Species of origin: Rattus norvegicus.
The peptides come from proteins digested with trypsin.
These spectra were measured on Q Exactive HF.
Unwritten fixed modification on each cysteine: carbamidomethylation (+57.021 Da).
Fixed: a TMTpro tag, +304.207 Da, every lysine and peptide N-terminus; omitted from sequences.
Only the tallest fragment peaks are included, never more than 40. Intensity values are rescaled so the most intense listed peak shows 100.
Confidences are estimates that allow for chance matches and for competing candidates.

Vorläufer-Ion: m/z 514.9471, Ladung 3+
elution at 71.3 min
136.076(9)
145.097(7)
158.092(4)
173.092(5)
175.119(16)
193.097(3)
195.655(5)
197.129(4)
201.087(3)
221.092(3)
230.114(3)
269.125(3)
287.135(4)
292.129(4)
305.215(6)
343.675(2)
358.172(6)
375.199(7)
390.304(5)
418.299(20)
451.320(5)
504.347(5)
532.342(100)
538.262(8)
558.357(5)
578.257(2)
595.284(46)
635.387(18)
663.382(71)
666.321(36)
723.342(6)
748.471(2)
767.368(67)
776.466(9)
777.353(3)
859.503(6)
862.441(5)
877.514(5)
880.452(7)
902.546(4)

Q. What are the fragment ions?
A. y1 +R = 175.119 | y3 +AE = 375.199 | y4 +Y = 538.262 | y5 +G = 595.284 | y6 +A = 666.321 | y7 +T = 767.368 | y8 +L = 880.452 | b1 +I = 418.299 | b2 +N = 532.342 | b3 +M = 663.382 | b4 +L = 776.466 | b5 +T = 877.514 | y1-NH3 = 158.092 | y2-NH3 = 287.135 | y3-NH3 = 358.172 | y5-NH3 = 578.257 | y8-H2O = 862.441 | b5-H2O = 859.503 | a1 = 390.304 | a2 = 504.347 | a3 = 635.387 | a4 = 748.471 | int TA-CO = 145.097 | int TA = 173.092 | int GY-CO = 193.097 | int AE = 201.087 | int GY = 221.092 | int TAG = 230.114 | int AGY = 292.129 | immonium Y = 136.076 | whole tag = 305.215

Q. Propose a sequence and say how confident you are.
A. INMLTAGYAER, very high, 99%

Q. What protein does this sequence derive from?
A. Connector enhancer of kinase suppressor of ras 2 (Cnksr2, Q9Z1T4), residues 664 to 674.

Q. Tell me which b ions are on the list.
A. b1, b2, b3, b4 and b5.

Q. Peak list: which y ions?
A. y1, y3, y4, y5, y6, y7 and y8.

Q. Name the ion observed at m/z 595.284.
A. Assignment for m/z 595.284: y5, i.e. the last 5 residues (GYAER), charge 1+.